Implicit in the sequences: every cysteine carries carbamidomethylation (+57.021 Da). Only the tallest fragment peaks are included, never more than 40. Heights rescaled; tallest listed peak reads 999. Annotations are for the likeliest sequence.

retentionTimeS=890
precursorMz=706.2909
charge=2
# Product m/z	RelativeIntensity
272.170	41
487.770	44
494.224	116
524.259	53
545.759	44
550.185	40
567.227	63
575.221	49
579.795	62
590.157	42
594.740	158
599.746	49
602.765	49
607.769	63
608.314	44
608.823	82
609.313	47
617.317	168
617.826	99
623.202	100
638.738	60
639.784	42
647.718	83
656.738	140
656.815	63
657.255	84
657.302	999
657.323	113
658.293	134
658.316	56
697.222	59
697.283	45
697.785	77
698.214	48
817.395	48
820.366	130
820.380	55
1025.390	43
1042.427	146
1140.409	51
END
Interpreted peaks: 272.170 y2 | 567.227 y5 | 820.366 y8 | 1140.409 b10 | 494.224 b4-98 | 1042.427 b10-98 | 657.302 precursor-98^2 | 697.283 precursor-18^2 | 697.785 precursor-17^2
Candidate: HRMS(+79.97)PGVAGS(+79.97)PR
ID confidence: 0.90
Calculated mass: 1410.5629 Da
Bonds covered: 3 of 11
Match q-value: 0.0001
Source protein: Nuclear receptor coactivator 2 (NCOA2, Q15596)
Position in protein: 490-501
Neutral mass: 1410.567 Da

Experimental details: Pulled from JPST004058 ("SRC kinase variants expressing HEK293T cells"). organism=Homo sapiens. Conditions of this sample: strain: HEK293T; material: cell lysate; extract: TiO2 phosphopeptide enrichment; genotype: GFP only (control). Digestion was done with trypsin.